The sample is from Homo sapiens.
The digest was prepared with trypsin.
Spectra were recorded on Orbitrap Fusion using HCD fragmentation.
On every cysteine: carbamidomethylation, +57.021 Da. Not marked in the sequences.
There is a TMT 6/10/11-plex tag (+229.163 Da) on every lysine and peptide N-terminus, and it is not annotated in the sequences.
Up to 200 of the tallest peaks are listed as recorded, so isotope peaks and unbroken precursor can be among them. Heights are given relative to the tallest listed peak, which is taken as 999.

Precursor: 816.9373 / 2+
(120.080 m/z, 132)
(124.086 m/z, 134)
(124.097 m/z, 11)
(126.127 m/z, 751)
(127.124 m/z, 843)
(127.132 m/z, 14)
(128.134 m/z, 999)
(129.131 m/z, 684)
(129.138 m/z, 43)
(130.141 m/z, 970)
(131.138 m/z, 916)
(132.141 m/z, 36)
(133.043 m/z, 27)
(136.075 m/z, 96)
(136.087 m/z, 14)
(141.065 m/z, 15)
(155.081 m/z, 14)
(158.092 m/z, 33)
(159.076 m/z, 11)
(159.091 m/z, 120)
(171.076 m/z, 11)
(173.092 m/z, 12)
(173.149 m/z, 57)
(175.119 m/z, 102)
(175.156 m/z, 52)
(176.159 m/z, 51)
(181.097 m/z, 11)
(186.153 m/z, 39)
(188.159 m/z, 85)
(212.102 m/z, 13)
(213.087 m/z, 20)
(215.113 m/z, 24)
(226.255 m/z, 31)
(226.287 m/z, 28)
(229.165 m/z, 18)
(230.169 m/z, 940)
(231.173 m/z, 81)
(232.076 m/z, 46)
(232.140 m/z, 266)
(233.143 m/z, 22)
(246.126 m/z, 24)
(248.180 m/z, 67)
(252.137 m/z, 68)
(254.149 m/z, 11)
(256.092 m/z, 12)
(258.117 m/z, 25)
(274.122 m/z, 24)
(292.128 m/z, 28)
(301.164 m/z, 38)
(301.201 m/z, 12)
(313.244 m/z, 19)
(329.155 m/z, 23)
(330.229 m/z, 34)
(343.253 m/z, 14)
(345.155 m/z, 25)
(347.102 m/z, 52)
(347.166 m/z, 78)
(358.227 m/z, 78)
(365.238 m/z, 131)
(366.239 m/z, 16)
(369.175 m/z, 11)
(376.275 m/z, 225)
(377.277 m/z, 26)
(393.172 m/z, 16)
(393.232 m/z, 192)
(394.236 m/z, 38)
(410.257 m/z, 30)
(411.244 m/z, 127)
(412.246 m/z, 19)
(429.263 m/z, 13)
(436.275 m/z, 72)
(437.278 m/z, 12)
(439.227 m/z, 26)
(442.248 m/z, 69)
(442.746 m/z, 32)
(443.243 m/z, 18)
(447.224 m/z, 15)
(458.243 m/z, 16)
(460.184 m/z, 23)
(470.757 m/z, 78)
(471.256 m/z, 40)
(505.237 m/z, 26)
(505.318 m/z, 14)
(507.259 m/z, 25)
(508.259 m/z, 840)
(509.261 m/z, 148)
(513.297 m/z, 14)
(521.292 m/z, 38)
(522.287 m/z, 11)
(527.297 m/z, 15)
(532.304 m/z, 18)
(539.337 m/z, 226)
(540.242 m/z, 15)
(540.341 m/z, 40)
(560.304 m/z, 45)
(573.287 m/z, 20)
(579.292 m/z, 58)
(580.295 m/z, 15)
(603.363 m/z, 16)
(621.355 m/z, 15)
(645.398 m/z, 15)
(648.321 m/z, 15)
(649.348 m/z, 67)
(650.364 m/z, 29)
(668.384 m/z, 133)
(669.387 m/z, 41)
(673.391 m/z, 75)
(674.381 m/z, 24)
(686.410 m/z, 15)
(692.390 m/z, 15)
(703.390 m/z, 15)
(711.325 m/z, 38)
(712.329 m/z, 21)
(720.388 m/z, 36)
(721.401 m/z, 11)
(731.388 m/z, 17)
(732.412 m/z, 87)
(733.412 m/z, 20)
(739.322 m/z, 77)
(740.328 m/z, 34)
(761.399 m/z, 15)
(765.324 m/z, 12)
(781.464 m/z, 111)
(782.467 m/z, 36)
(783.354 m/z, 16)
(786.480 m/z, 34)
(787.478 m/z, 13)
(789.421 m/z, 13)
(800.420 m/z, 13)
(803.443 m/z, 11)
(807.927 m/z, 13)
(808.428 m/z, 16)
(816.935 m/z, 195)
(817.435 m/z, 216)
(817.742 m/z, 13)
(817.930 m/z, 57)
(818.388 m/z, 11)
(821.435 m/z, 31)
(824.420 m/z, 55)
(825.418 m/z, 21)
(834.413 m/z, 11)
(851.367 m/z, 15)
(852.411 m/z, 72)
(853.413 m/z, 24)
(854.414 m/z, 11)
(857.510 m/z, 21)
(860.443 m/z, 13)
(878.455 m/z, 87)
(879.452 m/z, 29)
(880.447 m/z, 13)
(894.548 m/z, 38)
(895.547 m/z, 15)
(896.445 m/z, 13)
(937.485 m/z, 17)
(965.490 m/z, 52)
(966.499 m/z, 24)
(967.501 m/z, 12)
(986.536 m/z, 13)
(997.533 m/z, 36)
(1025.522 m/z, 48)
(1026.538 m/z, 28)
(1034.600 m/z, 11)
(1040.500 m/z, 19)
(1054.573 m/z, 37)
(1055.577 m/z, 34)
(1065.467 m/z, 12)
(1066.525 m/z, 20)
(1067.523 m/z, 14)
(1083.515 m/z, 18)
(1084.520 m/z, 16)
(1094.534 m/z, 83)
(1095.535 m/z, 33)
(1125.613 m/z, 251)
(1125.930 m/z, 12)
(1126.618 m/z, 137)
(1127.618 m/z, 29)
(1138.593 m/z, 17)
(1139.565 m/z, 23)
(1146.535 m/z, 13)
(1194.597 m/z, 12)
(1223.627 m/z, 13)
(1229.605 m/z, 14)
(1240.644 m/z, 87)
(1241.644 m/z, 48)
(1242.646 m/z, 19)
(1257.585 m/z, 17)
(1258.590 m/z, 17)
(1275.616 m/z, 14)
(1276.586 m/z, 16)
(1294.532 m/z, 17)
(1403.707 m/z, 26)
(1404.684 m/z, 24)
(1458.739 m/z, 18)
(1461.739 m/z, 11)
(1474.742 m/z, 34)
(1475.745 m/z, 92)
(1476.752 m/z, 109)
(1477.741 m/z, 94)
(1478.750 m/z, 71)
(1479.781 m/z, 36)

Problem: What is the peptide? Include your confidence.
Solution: YN[+0.9840]ACILEYK, 0.99

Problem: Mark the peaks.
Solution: 126.13 -> reporter ion; 127.12 -> reporter ion; 127.13 -> reporter ion; 128.13 -> reporter ion; 129.13 -> reporter ion; 129.14 -> reporter ion; 130.14 -> reporter ion; 131.14 -> reporter ion; 132.14 -> reporter ion isotope; 133.04 -> imm(C(cam)); 136.08 -> imm(Y); 230.17 -> intact tag; 231.17 -> intact tag isotope; 345.16 -> ACI internal; 347.10 -> N[+0.9840]AC internal; 365.24 -> a1; 366.24 -> a1 isotope; 376.28 -> y1; 377.28 -> y1 isotope; 393.23 -> b1; 394.24 -> b1 isotope; 458.24 -> ACIL internal; 460.18 -> N[+0.9840]ACI internal; 508.26 -> b2; 509.26 -> b2 isotope; 539.34 -> y2; 540.34 -> y2 isotope; 579.29 -> b3; 580.30 -> b3 isotope; 650.36 -> y3-H2O; 668.38 -> y3; 669.39 -> y3 isotope; 711.33 -> a4; 712.33 -> a4 isotope; 739.32 -> b4; 740.33 -> b4 isotope; 781.46 -> y4; 782.47 -> y4 isotope; 807.93 -> parent-H2O++; 808.43 -> parent-NH3++; 816.94 -> parent++; 817.44 -> parent++ isotope; 817.93 -> parent++ 2nd isotope; 824.42 -> a5; 825.42 -> a5 isotope; 852.41 -> b5; 853.41 -> b5 isotope; 854.41 -> b5 2nd isotope; 894.55 -> y5; 895.55 -> y5 isotope; 965.49 -> b6; 966.50 -> b6 isotope; 967.50 -> b6 2nd isotope; 1054.57 -> y6; 1055.58 -> y6 isotope; 1094.53 -> b7; 1095.54 -> b7 isotope; 1125.61 -> y7; 1126.62 -> y7 isotope; 1127.62 -> y7 2nd isotope; 1229.61 -> a8; 1240.64 -> y8; 1241.64 -> y8 isotope; 1242.65 -> y8 2nd isotope; 1257.59 -> b8; 1258.59 -> b8 isotope

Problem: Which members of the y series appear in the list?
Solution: y1, y2, y3, y4, y5, y6, y7 and y8.

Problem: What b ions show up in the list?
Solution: b1, b2, b3, b4, b5, b6, b7 and b8.

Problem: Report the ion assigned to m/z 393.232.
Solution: m/z 393.232, ion b1, the first residue (Y), charge 1+.